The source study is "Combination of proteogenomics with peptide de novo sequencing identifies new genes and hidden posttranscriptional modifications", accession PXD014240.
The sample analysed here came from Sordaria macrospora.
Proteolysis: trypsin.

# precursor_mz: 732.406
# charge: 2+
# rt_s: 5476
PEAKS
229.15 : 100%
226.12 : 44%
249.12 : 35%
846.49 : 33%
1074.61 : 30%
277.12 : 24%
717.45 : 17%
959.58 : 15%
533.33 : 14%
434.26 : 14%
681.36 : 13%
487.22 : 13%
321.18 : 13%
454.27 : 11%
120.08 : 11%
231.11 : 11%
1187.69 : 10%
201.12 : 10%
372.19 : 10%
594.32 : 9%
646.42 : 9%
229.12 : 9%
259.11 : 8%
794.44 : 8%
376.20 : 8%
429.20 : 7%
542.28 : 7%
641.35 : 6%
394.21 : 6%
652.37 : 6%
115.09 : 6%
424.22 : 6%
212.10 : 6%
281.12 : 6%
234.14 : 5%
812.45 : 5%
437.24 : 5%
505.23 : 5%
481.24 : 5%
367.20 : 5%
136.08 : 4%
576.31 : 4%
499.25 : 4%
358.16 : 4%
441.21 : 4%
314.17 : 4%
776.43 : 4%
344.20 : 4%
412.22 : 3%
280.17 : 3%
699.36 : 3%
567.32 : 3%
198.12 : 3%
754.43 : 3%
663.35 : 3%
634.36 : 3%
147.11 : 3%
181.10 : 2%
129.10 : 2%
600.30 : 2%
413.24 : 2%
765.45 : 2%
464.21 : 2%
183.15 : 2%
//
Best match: EFIDIEAIVLSSK
Reliability: very high, 99%
Could also be: none
Modified residues: none; Elemental formula: C67H110N14O22; Backbone bonds with an ion: 10 of 12; Protein match: NmrA-like domain-containing protein (SMACR_07352, A0A8S8ZP32); Residues: 130-142; Protein's organism: Sordaria macrospora; Precursor neutral mass: 1462.797 Da
Ion assignments: F immonium = 120.08, y1-H2O = 129.10, y1 = 147.11, internal LS = 201.12, internal ID = 229.12, y2 = 234.14, a2 = 249.12, b2-H2O = 259.11, b2 = 277.12, internal IEA = 314.17, y3 = 321.18, internal DIE = 358.16, b3-H2O = 372.19, internal EAIV = 413.24, internal DIEA = 429.20, y4 = 434.26, b4-H2O = 487.22, b4 = 505.23, y5 = 533.33, b5-H2O = 600.30, y7 = 717.45, y8 = 846.49, y9 = 959.58, y10 = 1074.61, y11 = 1187.69